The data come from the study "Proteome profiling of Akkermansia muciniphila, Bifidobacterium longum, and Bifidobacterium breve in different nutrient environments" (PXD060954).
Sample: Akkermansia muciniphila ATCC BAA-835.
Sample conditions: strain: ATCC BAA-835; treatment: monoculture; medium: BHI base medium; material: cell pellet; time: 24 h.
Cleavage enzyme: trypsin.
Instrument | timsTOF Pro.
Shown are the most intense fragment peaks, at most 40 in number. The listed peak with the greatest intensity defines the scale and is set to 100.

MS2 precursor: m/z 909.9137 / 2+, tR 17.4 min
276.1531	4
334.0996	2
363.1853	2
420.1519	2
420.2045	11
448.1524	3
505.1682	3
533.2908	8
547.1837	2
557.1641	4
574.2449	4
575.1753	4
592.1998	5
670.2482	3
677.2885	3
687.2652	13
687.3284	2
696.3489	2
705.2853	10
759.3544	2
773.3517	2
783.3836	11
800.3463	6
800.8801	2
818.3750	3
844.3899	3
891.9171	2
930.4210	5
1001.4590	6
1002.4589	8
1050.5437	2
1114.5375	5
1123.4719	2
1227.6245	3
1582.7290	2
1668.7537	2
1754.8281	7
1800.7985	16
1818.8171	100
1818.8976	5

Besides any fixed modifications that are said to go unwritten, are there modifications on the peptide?
Yes, this peptide has oxidation on M10.

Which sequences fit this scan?
MSDNGSILAM[Oxidation]SYLGSEK
P(correct): 99%

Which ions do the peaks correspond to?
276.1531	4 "y2"
334.0996	2 "n/a"
363.1853	2 "y3"
420.1519	2 "a4"
420.2045	11 "y4"
448.1524	3 "b4"
505.1682	3 "b5"
533.2908	8 "y5"
547.1837	2 "n/a"
557.1641	4 "n/a"
574.2449	4 "n/a"
575.1753	4 "b6-NH3"
592.1998	5 "b6"
670.2482	3 "n/a"
677.2885	3 "a7"
687.2652	13 "b7-H2O"
687.3284	2 "n/a"
696.3489	2 "y6"
705.2853	10 "b7"
759.3544	2 "n/a"
773.3517	2 "n/a"
783.3836	11 "y7"
800.3463	6 "b8-H2O"
800.8801	2 "y15^2"
818.3750	3 "b8"
844.3899	3 "y16^2"
891.9171	2 "n/a"
930.4210	5 "y8"
1001.4590	6 "y9"
1002.4589	8 "n/a"
1050.5437	2 "y10-CH4SO"
1114.5375	5 "y10"
1123.4719	2 "b11"
1227.6245	3 "y11"
1582.7290	2 "y15-H2O"
1668.7537	2 "n/a"
1754.8281	7 "n/a"
1800.7985	16 "n/a"
1818.8171	100 "precursor"
1818.8976	5 "n/a"

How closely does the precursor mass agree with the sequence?
Since the calculated m/z is 909.9161, the error works out to -2.6 ppm.

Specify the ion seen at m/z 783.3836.
Identity of m/z 783.3836: y7 - the last 7 residues (SYLGSEK), charge 1+.

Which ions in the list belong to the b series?
b4, b5, b6, b7, b8 and b11.

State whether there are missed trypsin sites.
There are none.